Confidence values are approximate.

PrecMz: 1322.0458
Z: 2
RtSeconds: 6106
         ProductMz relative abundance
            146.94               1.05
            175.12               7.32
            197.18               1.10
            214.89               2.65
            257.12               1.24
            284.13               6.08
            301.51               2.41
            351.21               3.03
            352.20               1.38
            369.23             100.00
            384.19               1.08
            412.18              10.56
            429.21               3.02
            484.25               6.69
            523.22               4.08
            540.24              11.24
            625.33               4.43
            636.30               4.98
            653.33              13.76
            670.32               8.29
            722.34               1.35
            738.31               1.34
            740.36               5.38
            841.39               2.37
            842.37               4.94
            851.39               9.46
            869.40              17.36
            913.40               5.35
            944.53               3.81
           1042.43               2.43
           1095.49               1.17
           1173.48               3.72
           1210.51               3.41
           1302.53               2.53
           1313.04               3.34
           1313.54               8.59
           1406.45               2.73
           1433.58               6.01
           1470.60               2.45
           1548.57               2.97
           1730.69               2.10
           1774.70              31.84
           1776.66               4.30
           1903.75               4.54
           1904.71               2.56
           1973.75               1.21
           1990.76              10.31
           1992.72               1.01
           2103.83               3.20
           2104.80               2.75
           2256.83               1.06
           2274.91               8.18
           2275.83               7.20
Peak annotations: {"y3": 369.23, "y16": 1774.70, "b8": 869.40, "b6": 653.33, "b5": 540.24, "b4": 412.18, "y18": 1990.76, "b8-H2O": 851.39, "p-NH3++": 1313.54, "y6": 670.32, "b21": 2274.91, "y1": 175.12, "y4": 484.25, "b3": 284.13, "y13": 1433.58, "b7": 740.36, "y9": 913.40, "b6-NH3": 636.30, "y8": 842.37, "y17": 1903.75, "a6": 625.33, "b5-NH3": 523.22, "y11": 1173.48, "b11": 1210.51, "p-H2O++": 1313.04, "y19": 2103.83, "y3-H2O": 351.21, "y14": 1548.57, "y12": 1302.53, "b13": 1470.60, "y10": 1042.43, "b15": 1730.69, "y3-NH3": 352.20, "b7-H2O": 722.34, "int QQ": 257.12, "b18": 1973.75, "b10": 1095.49, "a4": 384.19, "b21-H2O": 2256.83}
First choice: PGEQQLSEPEDMEMEAGDADDPPR (firm)
Calculated mass: 2642.0748 Da
Bonds covered: 17 of 23
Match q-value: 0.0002
Protein: Ubiquitin carboxyl-terminal hydrolase 7 (USP7, Q6U7I1)
Protein positions: 12-35
Protein's organism: Gallus gallus

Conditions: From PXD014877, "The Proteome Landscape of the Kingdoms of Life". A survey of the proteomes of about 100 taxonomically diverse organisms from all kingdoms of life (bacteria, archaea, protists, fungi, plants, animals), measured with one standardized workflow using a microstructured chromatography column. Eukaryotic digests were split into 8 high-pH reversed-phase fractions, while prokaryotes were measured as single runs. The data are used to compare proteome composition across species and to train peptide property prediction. Conditions of this sample: organism: Gallus gallus; fraction: high-pH fraction 7. The protease used was trypsin. MS/MS on Q Exactive, fragmentation by HCD.